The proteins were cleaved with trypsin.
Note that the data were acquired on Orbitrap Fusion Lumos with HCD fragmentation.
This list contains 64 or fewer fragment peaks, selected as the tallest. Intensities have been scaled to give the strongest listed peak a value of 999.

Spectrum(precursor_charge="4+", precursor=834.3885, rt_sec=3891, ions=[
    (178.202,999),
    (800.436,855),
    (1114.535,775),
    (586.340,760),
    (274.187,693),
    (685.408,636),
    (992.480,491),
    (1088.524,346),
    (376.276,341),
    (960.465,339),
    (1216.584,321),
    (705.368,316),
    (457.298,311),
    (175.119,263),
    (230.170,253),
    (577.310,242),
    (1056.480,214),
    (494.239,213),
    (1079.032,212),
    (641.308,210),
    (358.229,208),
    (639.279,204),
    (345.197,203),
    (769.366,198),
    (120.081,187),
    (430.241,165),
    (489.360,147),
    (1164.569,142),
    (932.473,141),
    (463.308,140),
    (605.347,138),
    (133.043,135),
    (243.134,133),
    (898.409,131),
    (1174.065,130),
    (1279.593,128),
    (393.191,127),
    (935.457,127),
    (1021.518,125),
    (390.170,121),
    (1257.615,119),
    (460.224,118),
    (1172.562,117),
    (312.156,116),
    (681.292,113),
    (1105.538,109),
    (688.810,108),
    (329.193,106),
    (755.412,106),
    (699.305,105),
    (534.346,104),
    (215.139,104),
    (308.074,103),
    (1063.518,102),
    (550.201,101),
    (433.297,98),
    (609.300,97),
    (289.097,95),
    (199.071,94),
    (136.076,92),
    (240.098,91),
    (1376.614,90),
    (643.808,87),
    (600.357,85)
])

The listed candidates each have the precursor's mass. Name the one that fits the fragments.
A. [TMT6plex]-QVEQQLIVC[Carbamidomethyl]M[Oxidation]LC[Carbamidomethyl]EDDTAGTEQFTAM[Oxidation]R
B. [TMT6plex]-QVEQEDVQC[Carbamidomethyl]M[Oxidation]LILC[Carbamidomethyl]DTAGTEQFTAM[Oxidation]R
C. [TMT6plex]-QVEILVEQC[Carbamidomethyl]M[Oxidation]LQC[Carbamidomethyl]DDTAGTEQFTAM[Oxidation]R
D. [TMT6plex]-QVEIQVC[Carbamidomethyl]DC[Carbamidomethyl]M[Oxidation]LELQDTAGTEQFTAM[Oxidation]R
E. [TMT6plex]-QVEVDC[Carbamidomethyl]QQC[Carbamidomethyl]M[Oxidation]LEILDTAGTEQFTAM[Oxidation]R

[TMT6plex]-QVEVDC[Carbamidomethyl]QQC[Carbamidomethyl]M[Oxidation]LEILDTAGTEQFTAM[Oxidation]R, option E. Match counts for b and y ions: 10 for A, 10 for B, 10 for C, 10 for D and 16 for E.

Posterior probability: 0.99
Peaks accounted for: 175.119 [y1], 393.191 [y3], 494.239 [y4], 641.308 [y5], 769.366 [y6], 898.409 [y7], 1056.480 [y9], 358.229 [b1], 457.298 [b2], 586.340 [b3], 685.408 [b4], 800.436 [b5], 960.465 [b6], 1088.524 [b7], 1216.584 [b8], 1376.614 [b9], 329.193 [y3-CH4SO], 430.241 [y4-CH4SO], 577.310 [y5-CH4SO], 312.156 [y5-H2O^2], 705.368 [y6-CH4SO], 935.457 [y8-CH4SO], 992.480 [y9-CH4SO], 1063.518 [y10-CH4SO], 1164.569 [y11-CH4SO], 1279.593 [y12-CH4SO], 932.473 [a6], 390.170 [M[Oxidation]LE internal], 550.201 [C[Carbamidomethyl]M[Oxidation]LE internal], 120.081 [Imm-F], 133.043 [Imm-C(cam)], 230.170 [whole tag]